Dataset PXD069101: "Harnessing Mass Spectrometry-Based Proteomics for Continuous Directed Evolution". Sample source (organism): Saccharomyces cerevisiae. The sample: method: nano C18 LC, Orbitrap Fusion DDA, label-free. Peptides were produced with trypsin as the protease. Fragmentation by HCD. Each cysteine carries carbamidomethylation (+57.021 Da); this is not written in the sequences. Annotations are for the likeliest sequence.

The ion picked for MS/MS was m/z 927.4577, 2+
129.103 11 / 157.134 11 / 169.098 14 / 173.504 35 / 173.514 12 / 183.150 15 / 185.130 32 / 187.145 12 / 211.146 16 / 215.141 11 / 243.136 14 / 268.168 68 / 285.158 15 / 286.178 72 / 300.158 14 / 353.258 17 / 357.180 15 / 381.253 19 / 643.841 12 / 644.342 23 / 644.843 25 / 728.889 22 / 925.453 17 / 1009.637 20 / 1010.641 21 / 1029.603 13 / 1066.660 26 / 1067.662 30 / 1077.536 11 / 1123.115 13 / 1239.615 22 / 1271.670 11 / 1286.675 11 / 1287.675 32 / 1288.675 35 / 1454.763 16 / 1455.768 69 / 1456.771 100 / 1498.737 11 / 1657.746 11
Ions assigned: 129.103 [y1-H2O+], 215.141 [a2+], 243.136 [b2+], 357.180 [b3+]
Best match: IENPLMDFAYQQWAK
Confidence in the match: about even
Measured neutral mass: 1852.901 Da